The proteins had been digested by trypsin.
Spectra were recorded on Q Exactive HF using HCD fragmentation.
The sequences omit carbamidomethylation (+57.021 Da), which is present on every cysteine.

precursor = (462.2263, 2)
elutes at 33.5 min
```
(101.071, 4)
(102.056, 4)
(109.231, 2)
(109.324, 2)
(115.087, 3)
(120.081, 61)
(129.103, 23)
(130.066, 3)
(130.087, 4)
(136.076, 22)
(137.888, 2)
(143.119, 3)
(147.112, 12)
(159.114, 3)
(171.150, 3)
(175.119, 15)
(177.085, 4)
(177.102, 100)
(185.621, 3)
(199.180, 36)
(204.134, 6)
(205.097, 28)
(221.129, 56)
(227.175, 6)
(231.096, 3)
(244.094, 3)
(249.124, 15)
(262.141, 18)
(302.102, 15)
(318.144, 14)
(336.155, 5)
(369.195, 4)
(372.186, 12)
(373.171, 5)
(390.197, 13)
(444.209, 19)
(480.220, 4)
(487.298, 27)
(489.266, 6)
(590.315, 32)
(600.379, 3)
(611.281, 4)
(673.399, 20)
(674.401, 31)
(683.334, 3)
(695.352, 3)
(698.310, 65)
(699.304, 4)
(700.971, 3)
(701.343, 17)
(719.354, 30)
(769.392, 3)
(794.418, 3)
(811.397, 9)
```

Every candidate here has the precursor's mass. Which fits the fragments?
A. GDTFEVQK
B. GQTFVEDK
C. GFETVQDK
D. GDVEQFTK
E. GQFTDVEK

C, namely GFETVQDK.

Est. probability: 99%
Peaks accounted for:
177.10: a2
120.08: immonium F
590.32: y5
719.35: y6
205.10: b2
129.10: y1-H2O
444.21: int(TVQD)
262.14: y2
701.34: y6-H2O
390.20: y3
147.11: y1
372.19: y3-H2O
489.27: y4
373.17: y3-NH3
101.07: immonium Q
130.09: y1-NH3
102.06: immonium E
244.09: int(QD)
231.10: int(ET)